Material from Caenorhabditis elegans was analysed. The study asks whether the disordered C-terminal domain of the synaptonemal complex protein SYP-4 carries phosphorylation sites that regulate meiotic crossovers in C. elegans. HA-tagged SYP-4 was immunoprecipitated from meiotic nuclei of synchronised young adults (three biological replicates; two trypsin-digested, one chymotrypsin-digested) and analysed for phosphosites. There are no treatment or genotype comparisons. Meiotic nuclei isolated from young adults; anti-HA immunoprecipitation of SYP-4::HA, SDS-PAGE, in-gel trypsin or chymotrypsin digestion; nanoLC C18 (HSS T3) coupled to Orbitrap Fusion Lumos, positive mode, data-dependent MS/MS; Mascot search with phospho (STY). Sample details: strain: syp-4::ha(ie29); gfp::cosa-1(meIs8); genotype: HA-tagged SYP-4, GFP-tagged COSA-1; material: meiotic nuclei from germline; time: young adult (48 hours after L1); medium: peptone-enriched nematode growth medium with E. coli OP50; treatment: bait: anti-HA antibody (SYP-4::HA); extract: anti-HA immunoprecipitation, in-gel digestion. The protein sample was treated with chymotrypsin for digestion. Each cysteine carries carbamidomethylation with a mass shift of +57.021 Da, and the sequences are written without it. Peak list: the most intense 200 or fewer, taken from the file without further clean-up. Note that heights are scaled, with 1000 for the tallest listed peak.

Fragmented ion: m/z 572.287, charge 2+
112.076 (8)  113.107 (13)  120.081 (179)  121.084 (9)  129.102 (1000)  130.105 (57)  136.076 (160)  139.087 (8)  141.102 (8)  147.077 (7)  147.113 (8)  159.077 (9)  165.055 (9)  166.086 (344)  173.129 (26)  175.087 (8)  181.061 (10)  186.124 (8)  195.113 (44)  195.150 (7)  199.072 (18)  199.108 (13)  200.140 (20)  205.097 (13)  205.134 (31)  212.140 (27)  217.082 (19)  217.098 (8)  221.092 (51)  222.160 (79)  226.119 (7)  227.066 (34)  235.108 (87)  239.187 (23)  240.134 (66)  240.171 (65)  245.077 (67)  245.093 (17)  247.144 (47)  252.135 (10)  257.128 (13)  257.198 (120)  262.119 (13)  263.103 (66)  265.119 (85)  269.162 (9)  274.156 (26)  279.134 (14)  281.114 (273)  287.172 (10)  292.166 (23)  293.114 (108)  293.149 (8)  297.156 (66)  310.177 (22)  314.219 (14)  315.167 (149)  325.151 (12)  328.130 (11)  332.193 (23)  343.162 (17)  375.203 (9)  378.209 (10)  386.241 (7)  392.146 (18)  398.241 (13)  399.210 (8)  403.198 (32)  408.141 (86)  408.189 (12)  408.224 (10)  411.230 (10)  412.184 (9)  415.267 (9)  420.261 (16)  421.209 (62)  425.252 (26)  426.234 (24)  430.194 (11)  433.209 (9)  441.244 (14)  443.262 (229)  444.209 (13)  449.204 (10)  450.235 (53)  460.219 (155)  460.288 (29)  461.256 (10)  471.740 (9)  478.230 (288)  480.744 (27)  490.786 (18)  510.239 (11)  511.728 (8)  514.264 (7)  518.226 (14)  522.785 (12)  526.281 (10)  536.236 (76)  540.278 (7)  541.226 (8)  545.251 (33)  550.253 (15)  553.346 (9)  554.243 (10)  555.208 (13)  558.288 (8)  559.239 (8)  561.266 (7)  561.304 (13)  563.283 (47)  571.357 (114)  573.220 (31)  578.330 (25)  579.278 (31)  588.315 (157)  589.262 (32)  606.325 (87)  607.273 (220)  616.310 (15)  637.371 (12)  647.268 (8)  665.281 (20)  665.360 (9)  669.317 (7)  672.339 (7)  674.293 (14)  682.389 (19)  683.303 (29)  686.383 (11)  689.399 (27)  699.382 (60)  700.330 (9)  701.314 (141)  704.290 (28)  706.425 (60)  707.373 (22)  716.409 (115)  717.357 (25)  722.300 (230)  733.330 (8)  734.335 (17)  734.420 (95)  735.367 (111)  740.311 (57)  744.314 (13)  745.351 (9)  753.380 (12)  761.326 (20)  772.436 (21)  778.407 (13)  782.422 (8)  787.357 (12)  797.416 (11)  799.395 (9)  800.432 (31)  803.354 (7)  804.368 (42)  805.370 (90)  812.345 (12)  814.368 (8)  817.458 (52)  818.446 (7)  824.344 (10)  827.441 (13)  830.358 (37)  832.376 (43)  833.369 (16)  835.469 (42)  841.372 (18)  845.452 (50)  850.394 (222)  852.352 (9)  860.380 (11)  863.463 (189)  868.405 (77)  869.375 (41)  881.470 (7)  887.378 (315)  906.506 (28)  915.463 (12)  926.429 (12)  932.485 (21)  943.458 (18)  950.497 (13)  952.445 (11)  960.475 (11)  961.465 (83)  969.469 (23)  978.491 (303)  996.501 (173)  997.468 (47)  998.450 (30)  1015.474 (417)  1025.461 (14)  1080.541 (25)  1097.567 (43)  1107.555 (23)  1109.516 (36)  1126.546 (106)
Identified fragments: 166.086 y1 +F, 281.114 y2 +D, 701.314 y5 +KYE, 830.358 y6 +E, 887.378 y7 +G, 1015.474 y8 +K, 257.198 b2 +KK, 314.219 b3 +G, 443.262 b4 +E, 734.420 b6 +KY, 863.463 b7 +E, 978.491 b8 +D, 263.103 y2-H2O, 392.146 y3-H2O, 555.208 y4-H2O, 683.303 y5-H2O, 812.345 y6-H2O, 869.375 y7-H2O, 997.468 y8-H2O, 998.450 y8-NH3, 239.187 b2-H2O, 240.171 b2-NH3, 425.252 b4-H2O, 426.234 b4-NH3, 553.346 b5-H2O, 716.409 b6-H2O, 845.452 b7-H2O, 960.475 b8-H2O, 961.465 b8-NH3, 480.744 b8-H2O++, 415.267 a4, 706.425 a6, 835.469 a7, 950.497 a8, 563.283 prec-H2O++, 297.156 internal KGE-H2O, 315.167 internal KGE, 403.198 internal EKY-H2O, 408.141 internal YED, 421.209 internal EKY, 478.230 internal GEKY, 536.236 internal KYED, 550.253 internal EKYE, 120.081 Imm-F, 136.076 Imm-Y, 121.084 Imm-F 13C
Leading candidate: KKGEKYEDF
How sure: 98%
Mods: none
Matched intensity: 44%
Bonds covered: 7 of 8
From protein: Small ribosomal subunit protein mS31 (mrps-31, Q09261)
Species: Caenorhabditis elegans
Neutral mass: 1142.559 Da
Stretches of unproven order: K5-Y6